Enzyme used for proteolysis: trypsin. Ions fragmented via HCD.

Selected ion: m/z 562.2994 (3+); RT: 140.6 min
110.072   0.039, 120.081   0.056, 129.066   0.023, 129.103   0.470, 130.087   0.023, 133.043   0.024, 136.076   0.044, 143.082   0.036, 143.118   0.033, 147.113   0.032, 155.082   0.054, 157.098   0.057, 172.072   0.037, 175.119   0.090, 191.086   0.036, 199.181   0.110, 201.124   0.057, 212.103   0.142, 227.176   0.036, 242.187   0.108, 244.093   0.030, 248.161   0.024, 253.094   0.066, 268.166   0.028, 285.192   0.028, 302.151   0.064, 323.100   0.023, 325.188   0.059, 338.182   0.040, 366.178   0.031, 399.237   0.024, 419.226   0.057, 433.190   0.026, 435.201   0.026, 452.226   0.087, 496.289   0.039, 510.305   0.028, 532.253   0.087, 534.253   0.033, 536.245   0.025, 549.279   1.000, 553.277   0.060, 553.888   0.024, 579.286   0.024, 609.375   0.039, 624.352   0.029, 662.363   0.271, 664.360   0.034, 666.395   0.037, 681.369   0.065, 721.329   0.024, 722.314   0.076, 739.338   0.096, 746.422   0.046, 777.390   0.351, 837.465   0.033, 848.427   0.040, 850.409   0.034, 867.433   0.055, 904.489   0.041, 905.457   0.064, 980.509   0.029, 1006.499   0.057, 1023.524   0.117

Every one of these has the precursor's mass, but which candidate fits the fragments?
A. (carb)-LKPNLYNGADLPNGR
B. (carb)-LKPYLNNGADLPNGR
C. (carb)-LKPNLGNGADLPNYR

C: (carb)-LKPNLGNGADLPNYR. Matched b and y ions per candidate: 5 for A, 3 for B and 15 for C.

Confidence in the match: 0.99
Interpreted peaks: 549.279 [y4]; 129.103 [a1]; 777.390 [y6]; 662.363 [y5]; 212.103 [internal PN]; 1023.524 [b10]; 175.119 [y1]; 532.253 [y4-NH3]; 452.226 [y3]; 905.457 [y8]; 553.277 [internal PNLGNG]; 325.188 [b6-NH3++]; 157.098 [b1]; 1006.499 [b10-NH3]; 136.076 [imm. Y]; 338.182 [y2]; 848.427 [y7]; 609.375 [b5]; 496.289 [b4]; 666.395 [b6]; 172.072 [internal GN]; 837.465 [b8]; 244.093 [internal GAD]; 268.166 [b2-NH3]; 285.192 [b2]; 435.201 [y3-NH3]; 129.066 [internal GA]